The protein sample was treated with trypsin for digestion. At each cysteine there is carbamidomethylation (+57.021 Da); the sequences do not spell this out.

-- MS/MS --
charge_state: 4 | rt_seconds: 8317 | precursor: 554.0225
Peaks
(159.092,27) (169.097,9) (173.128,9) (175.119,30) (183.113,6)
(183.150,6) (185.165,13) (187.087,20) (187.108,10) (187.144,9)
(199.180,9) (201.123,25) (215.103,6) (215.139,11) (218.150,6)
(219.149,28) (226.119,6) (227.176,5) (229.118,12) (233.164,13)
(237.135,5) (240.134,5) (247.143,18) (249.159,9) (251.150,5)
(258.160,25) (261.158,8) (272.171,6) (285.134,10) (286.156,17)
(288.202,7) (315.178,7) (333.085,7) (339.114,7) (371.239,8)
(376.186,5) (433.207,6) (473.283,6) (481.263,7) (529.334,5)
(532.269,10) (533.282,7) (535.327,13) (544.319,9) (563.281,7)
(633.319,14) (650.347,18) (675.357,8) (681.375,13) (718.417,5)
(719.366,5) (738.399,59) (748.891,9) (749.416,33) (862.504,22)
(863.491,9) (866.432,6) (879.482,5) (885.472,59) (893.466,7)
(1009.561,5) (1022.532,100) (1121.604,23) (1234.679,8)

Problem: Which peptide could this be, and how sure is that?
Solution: VWVDGCFDLVHFGHANALR (99%)

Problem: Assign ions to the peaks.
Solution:
Imm-W: 159.092
y1: 175.119
internal-VD-CO: 187.108
internal-DL-CO: 201.123
internal-VD: 215.103
internal-DL: 229.118
internal-VH: 237.135
a2: 258.160
internal-HF: 285.134
b2: 286.156
y2: 288.202
internal-DGC: 333.085
internal-FDL: 376.186
y4: 473.283
y5: 544.319
y12(2+): 675.357
y6: 681.375
y7: 738.399
y13(2+): 748.891
y8: 885.472
y9: 1022.532
y10: 1121.604
y11: 1234.679
Likely also present: VFIVDFGLAK/2 at m/z 554.82, with y2 218.150, b2 247.143, y5 535.327, y6 650.347, y7 749.416, y8 862.504